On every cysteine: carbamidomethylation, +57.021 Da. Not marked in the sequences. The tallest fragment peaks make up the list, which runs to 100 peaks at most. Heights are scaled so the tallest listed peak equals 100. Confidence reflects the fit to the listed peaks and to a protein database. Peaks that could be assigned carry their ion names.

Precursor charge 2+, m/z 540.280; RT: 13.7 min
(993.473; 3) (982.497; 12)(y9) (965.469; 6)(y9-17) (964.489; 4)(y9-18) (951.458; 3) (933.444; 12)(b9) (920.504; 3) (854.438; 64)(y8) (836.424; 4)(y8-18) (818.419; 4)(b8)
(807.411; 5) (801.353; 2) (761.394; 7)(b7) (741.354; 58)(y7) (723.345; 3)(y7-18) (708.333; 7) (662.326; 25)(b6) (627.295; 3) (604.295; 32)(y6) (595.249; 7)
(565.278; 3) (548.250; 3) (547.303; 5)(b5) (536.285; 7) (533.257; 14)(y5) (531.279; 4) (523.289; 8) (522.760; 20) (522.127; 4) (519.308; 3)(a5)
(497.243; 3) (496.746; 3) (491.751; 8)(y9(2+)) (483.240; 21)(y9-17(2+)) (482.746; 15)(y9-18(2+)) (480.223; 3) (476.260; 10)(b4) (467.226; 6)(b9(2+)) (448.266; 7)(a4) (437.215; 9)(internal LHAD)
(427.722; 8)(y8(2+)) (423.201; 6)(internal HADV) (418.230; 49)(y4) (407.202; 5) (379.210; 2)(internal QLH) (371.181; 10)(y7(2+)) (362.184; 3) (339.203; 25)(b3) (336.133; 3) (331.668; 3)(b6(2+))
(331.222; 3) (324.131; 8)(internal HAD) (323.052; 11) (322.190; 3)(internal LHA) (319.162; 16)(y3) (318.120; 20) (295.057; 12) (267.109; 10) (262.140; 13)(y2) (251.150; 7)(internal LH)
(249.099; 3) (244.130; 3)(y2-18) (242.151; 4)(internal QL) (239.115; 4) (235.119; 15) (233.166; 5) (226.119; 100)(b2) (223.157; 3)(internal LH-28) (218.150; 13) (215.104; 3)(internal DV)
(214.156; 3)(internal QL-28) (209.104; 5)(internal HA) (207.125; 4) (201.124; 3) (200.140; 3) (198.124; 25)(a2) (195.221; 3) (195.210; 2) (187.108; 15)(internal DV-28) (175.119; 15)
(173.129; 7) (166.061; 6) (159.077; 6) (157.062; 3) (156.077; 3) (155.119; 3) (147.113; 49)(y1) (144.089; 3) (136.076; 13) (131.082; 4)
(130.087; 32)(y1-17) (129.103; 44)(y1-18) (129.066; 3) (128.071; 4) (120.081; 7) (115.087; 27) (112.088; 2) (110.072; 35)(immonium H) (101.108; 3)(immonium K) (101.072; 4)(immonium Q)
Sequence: PQLHADVGDK
How sure: firm
Also possible: -
Modifications: none
Monoisotopic mass: 1078.5407 Da
Share of listed intensity explained: 72%
Species: Homo sapiens
Precursor neutral mass: 1078.545 Da
Order not shown by the fragments: none

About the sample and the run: This sample is of Homo sapiens origin. Sample conditions: material: blood plasma. The peptide ions were fragmented by HCD.